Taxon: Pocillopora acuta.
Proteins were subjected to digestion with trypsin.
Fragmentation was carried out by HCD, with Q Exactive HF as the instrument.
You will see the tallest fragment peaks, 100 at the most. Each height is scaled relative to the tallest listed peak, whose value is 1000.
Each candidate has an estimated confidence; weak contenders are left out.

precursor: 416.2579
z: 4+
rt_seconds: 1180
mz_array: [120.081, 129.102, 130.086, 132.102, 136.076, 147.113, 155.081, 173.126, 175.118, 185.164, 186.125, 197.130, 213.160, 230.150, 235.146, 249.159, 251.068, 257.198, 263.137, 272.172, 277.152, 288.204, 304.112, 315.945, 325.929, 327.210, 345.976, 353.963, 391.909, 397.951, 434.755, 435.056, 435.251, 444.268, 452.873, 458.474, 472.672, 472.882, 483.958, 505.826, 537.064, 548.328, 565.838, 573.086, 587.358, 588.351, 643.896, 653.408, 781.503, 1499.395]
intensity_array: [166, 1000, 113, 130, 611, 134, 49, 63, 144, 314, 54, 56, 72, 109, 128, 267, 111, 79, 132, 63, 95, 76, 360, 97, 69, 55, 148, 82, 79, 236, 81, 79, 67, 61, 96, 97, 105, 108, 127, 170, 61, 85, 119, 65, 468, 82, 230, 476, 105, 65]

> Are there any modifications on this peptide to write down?
No, nothing to report.

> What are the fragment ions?
175.118 -> y1 +R; 272.172 -> y2 +P; 186.125 -> y3^2 +V; 653.408 -> y6 +PGK; 327.210 -> y6^2; 781.503 -> y7 +K; 505.826 -> y9^2 +TK; 587.358 -> y10^2 +Y; 391.909 -> y10^3; 643.896 -> y11^2 +L; 483.958 -> y12^3 +Y; 213.160 -> b2 +LV; 185.164 -> a2; 136.076 -> Imm-Y

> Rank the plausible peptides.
{"LVYLYTKKPGKVPR": "99%"}

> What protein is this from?
Large ribosomal subunit protein eL34 (PMEA_00019759, A0AAU9X9M0, Pocillopora meandrina), residues 30 to 43.

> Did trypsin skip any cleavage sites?
2, located after K7 and K11.

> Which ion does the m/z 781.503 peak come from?
m/z 781.503 is labelled y7, which refers to the last 7 residues (KPGKVPR), charge 1+.

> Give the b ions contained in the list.
b2.